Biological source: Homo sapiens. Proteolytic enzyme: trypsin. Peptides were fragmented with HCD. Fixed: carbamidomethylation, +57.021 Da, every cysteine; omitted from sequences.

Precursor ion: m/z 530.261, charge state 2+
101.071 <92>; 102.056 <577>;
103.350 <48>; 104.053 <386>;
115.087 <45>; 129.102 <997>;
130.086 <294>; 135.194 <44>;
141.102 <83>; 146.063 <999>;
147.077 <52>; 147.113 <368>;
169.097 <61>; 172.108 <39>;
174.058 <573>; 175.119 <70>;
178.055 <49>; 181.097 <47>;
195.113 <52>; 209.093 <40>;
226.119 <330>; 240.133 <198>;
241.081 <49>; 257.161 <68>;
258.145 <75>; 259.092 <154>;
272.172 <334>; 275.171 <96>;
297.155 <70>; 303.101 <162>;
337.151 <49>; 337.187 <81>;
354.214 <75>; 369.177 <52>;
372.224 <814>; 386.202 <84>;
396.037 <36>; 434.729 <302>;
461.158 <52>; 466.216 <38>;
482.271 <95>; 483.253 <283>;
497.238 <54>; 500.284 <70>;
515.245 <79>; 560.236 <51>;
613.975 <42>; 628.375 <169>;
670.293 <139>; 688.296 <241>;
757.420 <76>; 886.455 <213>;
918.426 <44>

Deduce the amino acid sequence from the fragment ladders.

From precursor m/z 530.261 and charge 2+, the neutral mass comes to 1058.507 Da.

Stepping through the y ions from the C-terminus, beginning from water plus a proton (19.018):
y1 147.113: +128.095 = K
y2 275.171: +128.058 = Q
y3 372.224: +97.053 = P
y4 500.284: +128.060 = Q
y5 628.375: +128.091 = K
y6 757.420: +129.045 = E
y7 886.455: +129.035 = E
Gap from the last y ion to MH+: 173.06 = M with the terminal +42.01

b series, N-terminal residue first, counted from a proton (1.007):
b1 174.058: +173.051 = M with the terminal +42.01
b2 303.101: +129.043 = E
b4 560.236: +257.135 = possibly A + W, or E + K, or R + T
b5 688.296: +128.060 = Q
Delta mass, final b ion to full peptide (MH+ minus water): 353.21 = residues not identified by this step

Peptide: (+42.01)-MEEKQPQK | calculated mass: 1058.507 Da.

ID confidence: high
Fragment annotation:
147.113 y1
275.171 y2
372.224 y3
500.284 y4
628.375 y5
757.420 y6
886.455 y7
174.058 b1
303.101 b2
560.236 b4
688.296 b5
129.102 y1-18
130.086 y1-17
257.161 y2-18
258.145 y2-17
354.214 y3-18
482.271 y4-18
483.253 y4-17
434.729 y7-18(2+)
146.063 a1
226.119 int. QP
241.081 int. EE-18
259.092 int. EE
386.202 int. EKQ
515.245 int. EEKQ
101.071 immonium Q
102.056 immonium E
104.053 immonium M